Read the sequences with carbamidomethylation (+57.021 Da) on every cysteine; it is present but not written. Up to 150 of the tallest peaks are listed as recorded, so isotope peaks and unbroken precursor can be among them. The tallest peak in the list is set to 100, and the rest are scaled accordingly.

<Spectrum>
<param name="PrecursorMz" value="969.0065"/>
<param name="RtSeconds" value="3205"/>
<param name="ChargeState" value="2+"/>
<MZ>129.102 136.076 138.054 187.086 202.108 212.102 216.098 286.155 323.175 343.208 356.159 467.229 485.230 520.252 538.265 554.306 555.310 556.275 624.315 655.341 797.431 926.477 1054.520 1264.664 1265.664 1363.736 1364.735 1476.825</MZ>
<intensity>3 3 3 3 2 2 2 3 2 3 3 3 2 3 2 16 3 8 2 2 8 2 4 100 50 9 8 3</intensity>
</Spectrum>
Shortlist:
1. ASAGSSLVPIQEGSVPNPAR (0.90)
Mods: none
Mass error: -1.5 ppm
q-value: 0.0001
Order taken from the database: A1-S6, P9-I10, G13-V15, P16-N17, P18-R20
Fragment ions:
- 343.208: y3
- 554.306: y5
- 797.431: y8
- 926.477: y9
- 1054.520: y10
- 1264.664: y12
- 1363.736: y13
- 1476.825: y14
- 624.315: y12-NH3++
- 212.102: b3-H2O
- 356.159: b5-H2O
- 556.275: b7-H2O
- 655.341: b8-H2O
- 216.098: internal SAG
- 555.310: y5 isotope
- 1265.664: y12 isotope
- 1364.735: y13 isotope

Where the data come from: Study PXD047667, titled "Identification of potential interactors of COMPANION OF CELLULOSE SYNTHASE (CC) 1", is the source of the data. The material is from Arabidopsis thaliana. Conditions of this sample: material: seedlings; time: 10 days growth; medium: liquid half-strength Murashige and Skoog with 1% sucrose; extract: microsomal fraction, anti-GFP immunoprecipitation. Proteolytic enzyme: trypsin. Recorded with HCD fragmentation (instrument: Q Exactive HF).